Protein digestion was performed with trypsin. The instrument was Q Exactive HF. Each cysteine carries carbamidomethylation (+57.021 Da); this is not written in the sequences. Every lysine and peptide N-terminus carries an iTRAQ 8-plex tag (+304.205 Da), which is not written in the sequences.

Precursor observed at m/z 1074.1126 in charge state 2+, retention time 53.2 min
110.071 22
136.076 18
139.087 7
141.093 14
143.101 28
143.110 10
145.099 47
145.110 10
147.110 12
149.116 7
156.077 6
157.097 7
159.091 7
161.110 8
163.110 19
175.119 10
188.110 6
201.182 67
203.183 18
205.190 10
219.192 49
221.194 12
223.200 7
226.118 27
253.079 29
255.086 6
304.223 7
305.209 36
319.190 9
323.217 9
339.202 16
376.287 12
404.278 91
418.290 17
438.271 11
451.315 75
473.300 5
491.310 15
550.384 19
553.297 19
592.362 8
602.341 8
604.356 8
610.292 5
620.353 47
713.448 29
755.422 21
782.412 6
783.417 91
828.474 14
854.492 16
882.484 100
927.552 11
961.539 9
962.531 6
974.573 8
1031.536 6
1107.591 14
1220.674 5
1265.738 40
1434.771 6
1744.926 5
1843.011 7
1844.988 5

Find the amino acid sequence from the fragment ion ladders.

The precursor ion (m/z 1074.1126, charge 2+) has a neutral mass of 2146.211 Da.

Here is the y series, read from the C-terminus and starting from water plus a proton (19.018):
y1 451.315: +432.297 = K(+304.21)
y2 550.384: +99.069 = V
y3 713.448: +163.064 = Y
y4 828.474: +115.026 = D
y5 927.552: +99.078 = V
y 1265.738: +338.186 = residues left unassigned
Mass difference, last y ion to MH+: 881.48 = residues left unassigned

b series, read from the N-terminus, starting from a proton (1.007):
b1 404.278: +403.271 = V with the terminal +304.21
b2 491.310: +87.032 = S
b3 620.353: +129.043 = E
b4 783.417: +163.064 = Y
b5 882.484: +99.067 = V
b7 1107.591: +225.107 = a gap that fits P + Q (order open)
b8 1220.674: +113.083 = L/I
b10 1434.771: +214.097 = a gap that fits D + V (order open)
End of the b ladder to MH+ - H2O: 694.44 = residues left unassigned

Putting the steps together: VSEYV[225.107]LVDYVK. This is not a full sequence. L is written for L/I.

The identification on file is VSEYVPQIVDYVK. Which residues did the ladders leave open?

225.107 Da is PQ, whose residues add up to 225.111.
Peptide mass: 2146.214 Da (calculated).

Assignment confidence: confident, 99%
Peak identities: 136.076: imm(Y), 226.118: int PQ, 305.209: cleaved tag, 339.202: int PQI, 376.287: a1+, 404.278: b1+, 438.271: int VPQI, 451.315: y1+, 473.300: b2-H2O+, 491.310: b2+, 550.384: y2+, 553.297: int PQIVD, 592.362: a3+, 602.341: b3-H2O+, 620.353: b3+, 713.448: y3+, 755.422: y10-H2O++, 783.417: b4+, 828.474: y4+, 854.492: a5+, 882.484: b5+, 927.552: y5+, 1107.591: b7+, 1220.674: b8+, 1265.738: y8+, 1434.771: b10+